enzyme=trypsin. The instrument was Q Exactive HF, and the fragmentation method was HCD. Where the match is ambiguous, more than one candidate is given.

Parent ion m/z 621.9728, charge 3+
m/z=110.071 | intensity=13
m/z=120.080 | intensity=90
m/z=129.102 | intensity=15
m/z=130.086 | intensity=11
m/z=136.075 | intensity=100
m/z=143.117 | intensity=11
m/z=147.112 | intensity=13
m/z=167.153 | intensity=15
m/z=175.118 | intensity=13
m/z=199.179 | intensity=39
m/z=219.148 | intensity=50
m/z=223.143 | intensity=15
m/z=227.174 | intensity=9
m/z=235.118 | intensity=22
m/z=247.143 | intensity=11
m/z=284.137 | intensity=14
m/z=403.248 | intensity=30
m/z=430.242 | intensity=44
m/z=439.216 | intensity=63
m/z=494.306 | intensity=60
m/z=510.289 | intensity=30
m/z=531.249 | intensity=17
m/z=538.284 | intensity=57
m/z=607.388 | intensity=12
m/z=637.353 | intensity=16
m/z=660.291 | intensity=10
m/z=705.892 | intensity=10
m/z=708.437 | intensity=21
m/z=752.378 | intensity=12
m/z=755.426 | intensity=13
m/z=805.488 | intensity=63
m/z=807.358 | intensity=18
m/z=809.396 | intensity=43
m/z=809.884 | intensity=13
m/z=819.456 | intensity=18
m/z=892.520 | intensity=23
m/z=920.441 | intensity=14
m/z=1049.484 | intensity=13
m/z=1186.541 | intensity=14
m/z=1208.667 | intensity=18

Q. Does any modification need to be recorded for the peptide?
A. No, there is none to report.

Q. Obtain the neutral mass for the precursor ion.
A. From (m/z − 1.00728) × 3 we get 1862.897 Da.

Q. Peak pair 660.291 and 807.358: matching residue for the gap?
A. The gap equals 147.067 and corresponds to phenylalanine (F), which has a residue mass of 147.068.

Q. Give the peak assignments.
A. 110.07 H immonium, 120.08 F immonium, 175.12 y1, 219.15 a2, 247.14 b2, 531.25 y5, 660.29 y6, 807.36 y7, 920.44 y8, 1049.48 y9, 1186.54 y10

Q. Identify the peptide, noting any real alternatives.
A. FVFQGVHEIFEGSPDR - 99%

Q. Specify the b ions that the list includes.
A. b2.

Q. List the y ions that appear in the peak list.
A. y1, y5, y6, y7, y8, y9 and y10.

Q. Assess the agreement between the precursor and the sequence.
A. m/z calculated: 621.9723. Resulting error: +0.8 ppm.

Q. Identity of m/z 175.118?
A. That's y1 at m/z 175.118, in other words the last residue (R), charge 1+.